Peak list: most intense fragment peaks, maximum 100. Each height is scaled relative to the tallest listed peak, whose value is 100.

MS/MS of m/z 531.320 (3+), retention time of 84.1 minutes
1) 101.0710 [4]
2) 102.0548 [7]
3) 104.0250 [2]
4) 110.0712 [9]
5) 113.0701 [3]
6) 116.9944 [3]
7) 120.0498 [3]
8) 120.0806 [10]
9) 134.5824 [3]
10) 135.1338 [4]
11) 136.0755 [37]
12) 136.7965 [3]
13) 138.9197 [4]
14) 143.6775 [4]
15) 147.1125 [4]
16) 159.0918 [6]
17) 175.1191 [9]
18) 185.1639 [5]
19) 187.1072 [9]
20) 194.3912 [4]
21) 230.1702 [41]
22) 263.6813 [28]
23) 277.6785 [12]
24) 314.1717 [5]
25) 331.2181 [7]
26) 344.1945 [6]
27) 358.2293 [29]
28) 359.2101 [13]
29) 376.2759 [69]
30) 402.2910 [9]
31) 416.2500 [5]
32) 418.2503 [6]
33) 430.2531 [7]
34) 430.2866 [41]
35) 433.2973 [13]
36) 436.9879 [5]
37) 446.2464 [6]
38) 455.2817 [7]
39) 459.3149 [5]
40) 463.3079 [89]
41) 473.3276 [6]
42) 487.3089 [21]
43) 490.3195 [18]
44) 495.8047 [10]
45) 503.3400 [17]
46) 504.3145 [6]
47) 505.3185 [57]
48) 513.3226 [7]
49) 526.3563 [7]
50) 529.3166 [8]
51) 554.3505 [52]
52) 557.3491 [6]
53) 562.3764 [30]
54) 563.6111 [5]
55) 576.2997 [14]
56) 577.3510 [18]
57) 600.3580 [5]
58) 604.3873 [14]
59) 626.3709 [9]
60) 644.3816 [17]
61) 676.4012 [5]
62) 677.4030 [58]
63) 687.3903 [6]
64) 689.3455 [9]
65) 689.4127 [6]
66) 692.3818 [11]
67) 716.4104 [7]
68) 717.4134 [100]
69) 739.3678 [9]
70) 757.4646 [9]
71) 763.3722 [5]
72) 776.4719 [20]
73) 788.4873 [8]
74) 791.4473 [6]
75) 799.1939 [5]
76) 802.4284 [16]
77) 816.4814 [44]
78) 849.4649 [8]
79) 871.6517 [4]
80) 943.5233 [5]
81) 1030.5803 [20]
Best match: (tmt)-QPVYVVDVSK(tmt) 0.99
Backbone bonds with an ion: 9 of 9 | Organism: Felis catus | Observed mass: 1590.938 Da | Order taken from the database: none
Interpreted peaks: b4 = 717.4134; y2 = 463.3079; y1 = 376.2759; y4 = 677.4030; b3 = 554.3505; b5 = 816.4814; intact tag = 230.1702; imm. Y = 136.0755; y3 = 562.3764; b1 = 358.2293; b7 = 1030.5803; y5 = 776.4719; int VS = 187.1072; a5 = 788.4873; b2 = 455.2817; a3 = 526.3563; int VVD = 314.1717; imm. Q = 101.0710

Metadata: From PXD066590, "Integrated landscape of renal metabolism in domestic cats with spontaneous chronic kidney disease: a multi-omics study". The specimen is from Felis catus. The study profiles metabolic reprogramming in the kidneys of domestic cats with spontaneous chronic kidney disease, comparing healthy controls, early-stage (IRIS 1/2) and late-stage (IRIS 3/4) CKD. Renal cortex and medulla proteomes were measured with TMT 6-plex multiplexing, with pooled reference channels in every set, alongside serum metabolomics and tissue RNA-seq. Sample conditions: material: kidney medulla. Protein digestion was performed with trypsin. Source instrument: Orbitrap Fusion Lumos.